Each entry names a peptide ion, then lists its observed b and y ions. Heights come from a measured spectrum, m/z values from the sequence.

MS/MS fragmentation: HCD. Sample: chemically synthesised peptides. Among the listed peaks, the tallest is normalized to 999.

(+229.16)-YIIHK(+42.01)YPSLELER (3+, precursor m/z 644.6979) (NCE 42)
	506.318|999 "b2"
	619.402|929 "b3"
	393.234|539 "b1"
	843.457|500 "y7"
	175.119|400 "y1"
	756.461|240 "b4"
	417.246|170 "y3"
	746.404|150 "y6"
	463.787|110 "b5++"
	1006.520|110 "y8"
	378.734|70 "b4++"
	659.372|70 "y5"
	546.288|60 "y4"
	304.162|50 "y2"
	1176.626|50 "y9"
	422.232|30 "y7++"
	545.318|20 "b6++"
	926.566|20 "b5"

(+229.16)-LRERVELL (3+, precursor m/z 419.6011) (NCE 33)
	132.102|999 "y1"
	506.809|769 "b6++"
	392.753|269 "b4++"
	250.181|230 "b2++"
	245.186|192 "y2"
	563.351|154 "b7++"
	314.703|115 "b3++"
	343.254|77 "b1"
	442.287|77 "b5++"
	629.398|77 "y5"
	758.441|77 "y6"

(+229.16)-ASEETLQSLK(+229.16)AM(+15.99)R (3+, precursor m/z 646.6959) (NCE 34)
	175.119|999 "y1"
	747.372|867 "b5"
	301.207|490 "b1"
	773.448|434 "b10++"
	517.282|396 "b3"
	808.967|320 "b11++"
	882.484|189 "b12++"
	388.239|151 "b2"
	988.515|132 "b7"
	711.403|113 "y10++"
	393.191|94 "y3"
	475.786|94 "y6++"
	596.358|94 "y8++"
	819.440|94 "y12++"
	539.816|75 "y7++"
	1075.547|57 "b8"
	950.565|38 "y6"

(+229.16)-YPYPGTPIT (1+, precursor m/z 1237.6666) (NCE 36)
	393.234|999 "b1"
	653.350|440 "b3"
	490.286|320 "b2"
	330.202|240 "y3"
	585.324|160 "y6"
	807.424|150 "b5"
	908.472|80 "b6"
	431.250|40 "y4"
	748.388|30 "y7"
	233.150|20 "y2"
	845.440|20 "y8"
	750.402|10 "b4"

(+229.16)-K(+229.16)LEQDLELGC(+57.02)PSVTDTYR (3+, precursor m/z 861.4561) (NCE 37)
	536.824|999 "b5++"
	657.887|470 "b7++"
	439.230|260 "y3"
	593.366|210 "b6++"
	938.458|190 "y8"
	415.281|120 "b3++"
	175.119|100 "y1"
	1155.510|100 "y10"
	714.429|90 "b8++"
	742.940|70 "b9++"
	479.310|60 "b4++"
	655.305|60 "y5"
	841.405|60 "y7"
	294.218|40 "b1++"
	587.428|40 "b1"
	1072.640|40 "b5"
	1268.594|40 "y11"
	338.182|30 "y2"
	350.760|30 "b2++"
	469.733|30 "y8++"
	554.257|30 "y4"
	754.373|30 "y6"
	822.955|30 "b10++"
	829.555|20 "b3"
	1098.488|20 "y9"
	1314.767|20 "b7"
	1397.637|20 "y12"
	1185.724|10 "b6"
	1510.721|10 "y13"

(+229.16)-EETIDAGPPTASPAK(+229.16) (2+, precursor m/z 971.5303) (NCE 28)
	817.414|999 "b5"
	544.366|709 "y3"
	945.473|679 "b7"
	997.588|579 "y8"
	1125.646|509 "y10"
	888.451|470 "b6"
	1054.609|420 "y9"
	631.398|380 "y4"
	702.387|310 "b4"
	376.276|270 "y1"
	488.255|220 "b2"
	589.303|220 "b3"
	1240.673|210 "y11"
	359.213|140 "b1"
	900.535|120 "y7"
	499.298|110 "y8++"
	1398.695|110 "b12"
	1311.663|90 "b11"
	1042.525|60 "b8"
	1353.758|50 "y12"
	1454.805|40 "y13"
	803.482|30 "y6"
	1566.785|30 "b14"
	1583.848|30 "y14"
	447.313|20 "y2"

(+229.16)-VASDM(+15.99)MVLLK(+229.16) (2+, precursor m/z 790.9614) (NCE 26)
	602.335|999 "b4"
	376.276|899 "y1"
	329.239|749 "b1"
	489.360|529 "y2"
	602.444|509 "y3"
	1252.684|480 "y9"
	400.276|420 "b2"
	979.588|420 "y6"
	1205.647|300 "b9"
	1092.563|280 "b8"
	1181.647|260 "y8"
	701.512|210 "y4"
	487.308|200 "b3"
	832.553|200 "y5"
	880.411|200 "b6"
	749.370|100 "b5"
	1094.615|90 "y7"

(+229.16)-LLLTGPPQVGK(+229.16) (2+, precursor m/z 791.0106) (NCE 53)
	343.254|999 "b1"
	456.338|450 "b2"
	433.297|170 "y2"
	569.422|110 "b3"
	532.366|80 "y3"
	376.276|70 "y1"
	670.470|40 "b4"
	757.477|40 "y5"
	727.492|30 "b5"
	660.424|20 "y4"
	854.530|10 "y6"

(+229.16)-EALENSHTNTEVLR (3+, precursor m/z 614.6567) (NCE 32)
	832.452|999 "y7"
	873.452|579 "b6"
	731.405|460 "y6"
	672.377|370 "b4"
	786.419|330 "b5"
	485.259|260 "y8++"
	175.119|240 "y1"
	543.334|230 "b3"
	556.283|230 "b8++"
	505.759|200 "b7++"
	617.362|160 "y5"
	728.349|160 "b11++"
	969.511|140 "y8"
	430.250|110 "b2"
	777.883|100 "b12++"
	387.271|90 "y3"
	834.426|90 "b13++"
	516.314|70 "y4"
	528.775|70 "y9++"
	613.304|70 "b9++"
	585.797|60 "y10++"
	663.828|60 "b10++"
	359.213|50 "b1"
	1056.543|50 "y9"
	288.203|30 "y2"
	1170.586|30 "y10"
	1010.510|20 "b7"